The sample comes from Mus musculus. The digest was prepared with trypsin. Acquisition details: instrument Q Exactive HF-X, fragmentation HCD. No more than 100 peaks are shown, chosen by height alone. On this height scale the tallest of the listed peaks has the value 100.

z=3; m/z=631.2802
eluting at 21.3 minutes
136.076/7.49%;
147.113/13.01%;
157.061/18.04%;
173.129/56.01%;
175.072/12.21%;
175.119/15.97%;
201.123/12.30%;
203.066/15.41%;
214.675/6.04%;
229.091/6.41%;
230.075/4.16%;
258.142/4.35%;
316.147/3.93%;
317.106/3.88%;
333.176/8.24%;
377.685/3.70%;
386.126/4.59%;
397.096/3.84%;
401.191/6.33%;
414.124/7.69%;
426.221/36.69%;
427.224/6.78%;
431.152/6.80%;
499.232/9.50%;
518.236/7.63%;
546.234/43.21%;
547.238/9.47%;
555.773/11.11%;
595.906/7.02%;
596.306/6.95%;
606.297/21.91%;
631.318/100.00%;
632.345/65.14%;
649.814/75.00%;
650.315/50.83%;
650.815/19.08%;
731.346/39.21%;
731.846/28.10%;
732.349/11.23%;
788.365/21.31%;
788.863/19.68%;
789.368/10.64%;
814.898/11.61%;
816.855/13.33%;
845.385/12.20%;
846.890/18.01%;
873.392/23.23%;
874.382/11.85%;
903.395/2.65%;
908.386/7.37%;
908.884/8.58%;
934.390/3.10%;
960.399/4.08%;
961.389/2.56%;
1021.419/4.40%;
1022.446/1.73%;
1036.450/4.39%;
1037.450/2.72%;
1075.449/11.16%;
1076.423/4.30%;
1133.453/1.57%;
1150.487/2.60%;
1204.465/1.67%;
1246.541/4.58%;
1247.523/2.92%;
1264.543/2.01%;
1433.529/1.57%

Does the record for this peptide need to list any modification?
None to report.

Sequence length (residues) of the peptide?
Residue count: 16.

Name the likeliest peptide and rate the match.
SDNNYSTLNERGDHNR
Confidence: secure, 99%
Other candidates: none

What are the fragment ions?
y1 175.119
y3 426.221
y6^2 377.685
y8^2 499.232
y9^2 555.773
y10^2 606.297
y11^2 649.814
y12^2 731.346
y13^2 788.365
y14^2 845.385
b2 203.066
b3 317.106
b4 431.152
b4-NH3 414.124
a2 175.072
internal NN 229.091
internal DN 230.075
immonium Y 136.076
y3 13C 427.224
y11^2 13C 650.315
y11^2 13C2 650.815
y12^2 13C 731.846
y12^2 13C2 732.349
y13^2 13C 788.863
y13^2 13C2 789.368

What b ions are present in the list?
b2, b3 and b4.

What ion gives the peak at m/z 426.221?
The peak at m/z 426.221 is assigned to y3, which represents the last 3 residues (HNR), charge 1+.